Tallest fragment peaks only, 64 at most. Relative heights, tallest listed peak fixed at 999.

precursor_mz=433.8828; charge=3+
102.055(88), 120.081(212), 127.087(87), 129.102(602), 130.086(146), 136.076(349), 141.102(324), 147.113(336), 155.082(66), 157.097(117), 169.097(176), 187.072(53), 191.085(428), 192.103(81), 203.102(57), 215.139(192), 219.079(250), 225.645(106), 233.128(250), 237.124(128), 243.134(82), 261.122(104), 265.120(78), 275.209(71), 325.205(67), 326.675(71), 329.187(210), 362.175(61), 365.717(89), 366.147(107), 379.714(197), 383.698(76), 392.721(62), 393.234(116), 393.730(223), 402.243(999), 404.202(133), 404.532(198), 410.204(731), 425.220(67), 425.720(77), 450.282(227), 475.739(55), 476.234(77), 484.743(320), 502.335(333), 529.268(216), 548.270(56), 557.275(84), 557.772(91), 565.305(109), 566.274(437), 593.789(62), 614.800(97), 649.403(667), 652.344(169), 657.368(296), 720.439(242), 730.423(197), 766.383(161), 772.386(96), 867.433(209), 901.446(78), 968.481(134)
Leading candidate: APYTTNSDFRK
Match probability: 99%
Modified residues: none; Mass error: +0.8 ppm; Share of listed intensity explained: 43%
Annotated peaks: 410.204 [y10(3+)] | 129.102 [y1-H2O] | 566.274 [y9(2+)] | 136.076 [imm Y] | 147.113 [y1] | 141.102 [a2] | 484.743 [y8(2+)] | 450.282 [y3] | 120.081 [imm F] | 867.433 [y7] | 169.097 [b2] | 652.344 [y5] | 766.383 [y6] | 130.086 [y1-NH3] | 968.481 [y8] | 565.305 [y4] | 225.645 [y3(2+)] | 614.800 [y10(2+)] | 557.772 [y9-H2O(2+) 13C] | 557.275 [y9-H2O(2+)] | 476.234 [y8-NH3(2+)] | 383.698 [y6(2+)] | 326.675 [y5(2+)] | 475.739 [y8-H2O(2+)]

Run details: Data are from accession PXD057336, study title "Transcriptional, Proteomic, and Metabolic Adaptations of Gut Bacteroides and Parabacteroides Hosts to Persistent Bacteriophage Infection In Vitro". Proteins were subjected to digestion with trypsin. Run on Orbitrap Exploris 480, fragmented with HCD.